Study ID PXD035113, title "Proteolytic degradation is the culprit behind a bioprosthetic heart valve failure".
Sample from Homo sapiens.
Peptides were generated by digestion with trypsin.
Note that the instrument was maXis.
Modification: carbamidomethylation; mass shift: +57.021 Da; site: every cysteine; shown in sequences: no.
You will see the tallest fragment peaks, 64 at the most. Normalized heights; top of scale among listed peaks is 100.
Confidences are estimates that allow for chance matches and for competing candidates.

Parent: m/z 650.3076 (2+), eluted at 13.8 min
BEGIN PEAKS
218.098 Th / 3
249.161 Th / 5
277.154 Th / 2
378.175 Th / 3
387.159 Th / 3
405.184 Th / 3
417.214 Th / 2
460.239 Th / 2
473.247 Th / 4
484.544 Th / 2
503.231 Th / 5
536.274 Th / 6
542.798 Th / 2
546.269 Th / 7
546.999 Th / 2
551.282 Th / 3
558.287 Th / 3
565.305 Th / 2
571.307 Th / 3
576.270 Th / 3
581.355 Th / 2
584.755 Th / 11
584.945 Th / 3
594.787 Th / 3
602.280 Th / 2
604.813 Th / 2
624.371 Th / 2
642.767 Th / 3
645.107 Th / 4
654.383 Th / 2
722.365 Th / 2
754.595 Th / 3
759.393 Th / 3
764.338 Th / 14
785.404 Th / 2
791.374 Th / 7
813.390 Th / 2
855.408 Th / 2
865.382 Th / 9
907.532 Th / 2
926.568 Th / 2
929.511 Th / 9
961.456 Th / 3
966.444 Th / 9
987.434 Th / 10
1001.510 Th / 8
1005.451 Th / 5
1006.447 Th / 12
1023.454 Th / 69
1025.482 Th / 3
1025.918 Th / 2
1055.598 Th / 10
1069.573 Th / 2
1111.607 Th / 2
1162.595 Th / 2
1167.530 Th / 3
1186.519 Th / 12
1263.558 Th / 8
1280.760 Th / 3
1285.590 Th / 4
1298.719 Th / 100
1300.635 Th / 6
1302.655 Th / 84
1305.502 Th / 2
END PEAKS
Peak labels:
  764.338 y6+
  865.382 y7+ +T
  966.444 y8+ +T
  1023.454 y9+ +G
  1186.519 y10+ +Y
  277.154 b2+ +IY
  536.274 b5+ +GTT
  1005.451 y9-H2O+
  503.231 y9-H2O++
  584.755 y10-H2O++
  417.214 b4-H2O+
  249.161 a2+
Possible sequences:
#1 IYGTTDNLCSR	0.90
Modified residues: only the fixed ones
Calculated monoisotopic mass: 1298.5925 Da
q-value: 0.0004
Protein: Macrophage mannose receptor 1 (MRC1, P22897)